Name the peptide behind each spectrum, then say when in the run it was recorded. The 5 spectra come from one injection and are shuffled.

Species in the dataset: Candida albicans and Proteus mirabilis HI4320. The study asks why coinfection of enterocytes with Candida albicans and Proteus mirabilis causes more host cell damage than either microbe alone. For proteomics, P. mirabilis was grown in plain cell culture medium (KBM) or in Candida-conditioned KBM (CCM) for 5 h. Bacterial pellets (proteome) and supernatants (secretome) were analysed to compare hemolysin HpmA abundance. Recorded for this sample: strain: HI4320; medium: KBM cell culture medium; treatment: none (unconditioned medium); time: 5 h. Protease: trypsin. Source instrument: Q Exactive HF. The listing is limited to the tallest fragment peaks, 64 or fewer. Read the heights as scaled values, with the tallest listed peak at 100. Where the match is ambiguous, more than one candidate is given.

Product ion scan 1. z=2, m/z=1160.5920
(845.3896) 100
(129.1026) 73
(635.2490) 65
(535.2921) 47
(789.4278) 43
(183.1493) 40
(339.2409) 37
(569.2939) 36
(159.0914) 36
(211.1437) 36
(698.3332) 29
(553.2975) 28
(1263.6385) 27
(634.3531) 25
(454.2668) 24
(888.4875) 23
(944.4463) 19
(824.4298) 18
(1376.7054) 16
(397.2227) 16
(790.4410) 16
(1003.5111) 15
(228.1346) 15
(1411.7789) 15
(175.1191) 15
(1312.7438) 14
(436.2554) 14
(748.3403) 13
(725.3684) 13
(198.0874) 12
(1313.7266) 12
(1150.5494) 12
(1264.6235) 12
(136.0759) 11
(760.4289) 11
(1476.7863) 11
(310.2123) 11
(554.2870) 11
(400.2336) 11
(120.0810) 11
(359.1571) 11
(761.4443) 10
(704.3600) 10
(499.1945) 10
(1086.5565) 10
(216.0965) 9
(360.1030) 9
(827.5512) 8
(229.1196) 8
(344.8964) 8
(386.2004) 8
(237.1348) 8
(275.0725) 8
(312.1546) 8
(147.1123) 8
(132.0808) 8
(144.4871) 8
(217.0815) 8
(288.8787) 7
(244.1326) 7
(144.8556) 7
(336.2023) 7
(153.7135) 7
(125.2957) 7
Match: [Gln->pyro-Glu]-QLINTVHVDM[Oxidation]LIVPLKDDEE (very high)
Peaks accounted for: a_3 310.21, VHV internal 336.20, KDD internal 359.16, DDE internal 360.10, PLKD internal 454.27, HVDM[Oxidation] internal 499.19, b_5-H2O 535.29, b_5 553.30, PLKDD internal 569.29, b_6-H2O 634.35, y_5 635.25, PLKDDE internal 698.33, y_6 748.34, b_7 789.43, y_7 845.39, b_8 888.49, y_8 944.45, b_9 1003.51, b_10-CH4SO 1086.56, b_10 1150.55, b_11 1263.64, b_12 1376.71, b_13-CH4SO 1411.78
RT (min): 160.2

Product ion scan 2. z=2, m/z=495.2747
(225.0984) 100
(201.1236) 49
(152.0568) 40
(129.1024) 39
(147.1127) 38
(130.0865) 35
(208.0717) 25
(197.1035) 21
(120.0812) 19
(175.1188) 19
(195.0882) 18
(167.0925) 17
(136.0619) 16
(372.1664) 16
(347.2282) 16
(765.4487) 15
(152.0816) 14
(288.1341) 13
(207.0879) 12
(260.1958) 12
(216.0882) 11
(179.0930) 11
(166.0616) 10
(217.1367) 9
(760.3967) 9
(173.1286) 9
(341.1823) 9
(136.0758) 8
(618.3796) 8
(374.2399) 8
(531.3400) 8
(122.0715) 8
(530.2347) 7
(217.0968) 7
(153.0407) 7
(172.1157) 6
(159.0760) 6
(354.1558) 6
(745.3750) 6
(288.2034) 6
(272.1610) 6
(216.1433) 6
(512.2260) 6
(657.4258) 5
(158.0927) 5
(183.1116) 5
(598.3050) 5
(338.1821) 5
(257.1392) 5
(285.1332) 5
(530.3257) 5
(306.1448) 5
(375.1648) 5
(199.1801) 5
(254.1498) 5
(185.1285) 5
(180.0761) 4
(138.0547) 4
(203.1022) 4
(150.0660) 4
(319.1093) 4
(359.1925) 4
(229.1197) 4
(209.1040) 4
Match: SHFSALSLK (very high)
Peaks accounted for: immonium F 120.08, y_1-H2O 129.10, y_1-NH3 130.09, y_1 147.11, a_2 197.10, b_2-H2O 207.09, b_2 225.10, SAL-H2O internal 254.15, y_2 260.20, SAL internal 272.16, FSA-H2O internal 288.13, FSA internal 306.14, y_3 347.23, b_3-H2O 354.16, SALS internal 359.19, b_3 372.17, b_5-H2O 512.23, b_5 530.23, y_6 618.38, y_7 765.45
RT (min): 39.1

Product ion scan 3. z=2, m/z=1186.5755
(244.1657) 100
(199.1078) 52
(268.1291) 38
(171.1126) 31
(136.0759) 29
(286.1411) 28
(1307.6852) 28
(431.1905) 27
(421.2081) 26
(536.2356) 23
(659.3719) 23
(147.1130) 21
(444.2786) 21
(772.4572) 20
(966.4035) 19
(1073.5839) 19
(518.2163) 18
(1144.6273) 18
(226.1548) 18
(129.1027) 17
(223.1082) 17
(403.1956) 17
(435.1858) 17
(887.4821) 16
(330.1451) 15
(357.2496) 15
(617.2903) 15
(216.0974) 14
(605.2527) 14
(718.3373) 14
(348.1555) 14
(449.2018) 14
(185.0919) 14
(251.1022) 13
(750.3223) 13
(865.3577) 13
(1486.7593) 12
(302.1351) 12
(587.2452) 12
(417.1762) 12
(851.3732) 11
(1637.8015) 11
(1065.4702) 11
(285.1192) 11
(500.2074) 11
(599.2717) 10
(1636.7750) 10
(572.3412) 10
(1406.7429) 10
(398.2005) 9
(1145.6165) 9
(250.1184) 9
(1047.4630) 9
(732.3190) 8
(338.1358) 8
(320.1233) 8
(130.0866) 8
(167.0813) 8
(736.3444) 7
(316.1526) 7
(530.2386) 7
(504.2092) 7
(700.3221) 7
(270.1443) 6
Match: TPSYSSLDDVYASVDLSQSLPK (very high)
Peaks accounted for: y_1-H2O 129.10, y_1-NH3 130.09, immonium Y 136.08, y_1 147.11, PS-H2O internal 167.08, a_2 171.11, PS internal 185.09, b_2 199.11, SQ internal 216.10, SY-CO internal 223.11, y_2-H2O 226.15, y_2 244.17, SY internal 251.10, b_3-H2O 268.13, b_3 286.14, SVD internal 302.14, SLD internal 316.15, SYS-H2O internal 320.12, PSY-H2O internal 330.15, SYS internal 338.14, PSY internal 348.16, y_3 357.25, a_4 421.21, b_4-H2O 431.19, PSYS internal 435.19, y_4 444.28, b_4 449.20, b_5 536.24, y_5 572.34, b_6-H2O 605.25, y_6 659.37, b_7-H2O 718.34, b_7 736.34, y_7 772.46, b_8 851.37, y_8 887.48, b_9 966.40, b_10-H2O 1047.46, b_10 1065.47, y_10 1073.58, y_11 1144.63, y_12 1307.69, y_13 1406.74
RT (min): 149.4

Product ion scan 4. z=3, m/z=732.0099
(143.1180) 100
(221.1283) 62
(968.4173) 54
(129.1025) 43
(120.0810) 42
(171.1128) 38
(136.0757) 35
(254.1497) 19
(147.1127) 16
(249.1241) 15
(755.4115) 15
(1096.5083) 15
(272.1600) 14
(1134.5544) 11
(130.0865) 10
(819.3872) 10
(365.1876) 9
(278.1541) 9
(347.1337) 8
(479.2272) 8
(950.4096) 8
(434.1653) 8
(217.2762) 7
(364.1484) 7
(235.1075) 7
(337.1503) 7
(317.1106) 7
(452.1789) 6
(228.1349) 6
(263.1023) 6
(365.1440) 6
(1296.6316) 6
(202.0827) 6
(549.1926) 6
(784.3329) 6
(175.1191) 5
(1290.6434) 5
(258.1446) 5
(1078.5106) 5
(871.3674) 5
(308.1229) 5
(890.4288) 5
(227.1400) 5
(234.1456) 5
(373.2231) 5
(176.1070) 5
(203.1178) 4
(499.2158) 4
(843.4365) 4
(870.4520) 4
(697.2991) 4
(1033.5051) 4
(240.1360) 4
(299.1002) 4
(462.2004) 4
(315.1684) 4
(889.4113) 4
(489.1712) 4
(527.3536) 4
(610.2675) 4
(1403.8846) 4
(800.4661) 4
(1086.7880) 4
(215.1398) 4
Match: GITFDSGGYSIKPSSSMNSMK (very high)
Peaks accounted for: immonium F 120.08, y_1-H2O 129.10, y_1-NH3 130.09, immonium Y 136.08, a_2 143.12, y_1 147.11, b_2 171.11, NS internal 202.08, IT internal 215.14, TF-CO internal 221.13, FD-CO internal 235.11, TF internal 249.12, b_3-H2O 254.15, FD internal 263.10, b_3 272.16, y_2 278.15, GYS internal 308.12, DSGG internal 317.11, TFD internal 364.15, SGGY internal 365.14, y_3 365.19, y_4-NH3 462.20, y_4 479.23, y_5 610.27, y_6 697.30, y_7 784.33, y_8 871.37, y_9-H2O 950.41, y_9 968.42, y_10-H2O 1078.51, y_10 1096.51, y_12 1296.63
RT (min): 77.6

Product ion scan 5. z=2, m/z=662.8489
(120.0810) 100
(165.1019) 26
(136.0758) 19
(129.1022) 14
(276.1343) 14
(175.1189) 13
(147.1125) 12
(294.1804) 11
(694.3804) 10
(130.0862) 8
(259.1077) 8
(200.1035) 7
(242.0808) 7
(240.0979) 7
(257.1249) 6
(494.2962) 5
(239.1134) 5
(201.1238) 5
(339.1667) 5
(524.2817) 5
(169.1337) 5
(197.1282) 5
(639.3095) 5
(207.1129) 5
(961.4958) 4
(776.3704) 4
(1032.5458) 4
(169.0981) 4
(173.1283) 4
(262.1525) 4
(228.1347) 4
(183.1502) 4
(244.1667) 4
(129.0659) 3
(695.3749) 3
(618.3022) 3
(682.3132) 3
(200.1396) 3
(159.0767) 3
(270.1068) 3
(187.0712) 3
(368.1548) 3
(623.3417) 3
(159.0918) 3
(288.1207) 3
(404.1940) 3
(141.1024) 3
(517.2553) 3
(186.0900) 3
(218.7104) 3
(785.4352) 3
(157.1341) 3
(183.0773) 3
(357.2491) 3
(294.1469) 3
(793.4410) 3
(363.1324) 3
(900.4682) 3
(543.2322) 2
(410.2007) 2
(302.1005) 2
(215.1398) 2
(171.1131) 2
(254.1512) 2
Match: FQQQVAESIFK (very high)
Peaks accounted for: immonium F 120.08, y_1-H2O 129.10, y_1-NH3 130.09, y_1 147.11, VA internal 171.11, SI-CO internal 173.13, QV-CO internal 200.14, SI internal 201.12, QV internal 228.13, QQ internal 257.12, b_2-NH3 259.11, AES-H2O internal 270.11, b_2 276.13, AES internal 288.12, y_2 294.18, b_3 404.19, y_4 494.30, y_5 623.34, y_6 694.38, y_7 793.44, y_9-NH3 1032.55
RT (min): 70.8